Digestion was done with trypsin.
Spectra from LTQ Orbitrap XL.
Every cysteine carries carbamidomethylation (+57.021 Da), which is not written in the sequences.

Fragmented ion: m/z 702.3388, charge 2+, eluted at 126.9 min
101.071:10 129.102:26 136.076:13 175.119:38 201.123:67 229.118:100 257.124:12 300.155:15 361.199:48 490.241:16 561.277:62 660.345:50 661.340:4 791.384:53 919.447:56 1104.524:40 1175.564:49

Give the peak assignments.
101.071  imm. Q
175.119  y(1)
201.123  a(2)
229.118  b(2)
257.124  int. QQ
300.155  b(3)
361.199  y(2)
490.241  y(3)
561.277  y(4)
660.345  y(5)
791.384  y(6)
919.447  y(7)
1104.524  y(9)
1175.564  y(10)

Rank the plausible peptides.
VEAGQQMVAEWR
Confidence: 99%

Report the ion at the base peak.
For m/z 229.118, the assignment is b(2): the first 2 residues (VE), charge 1+.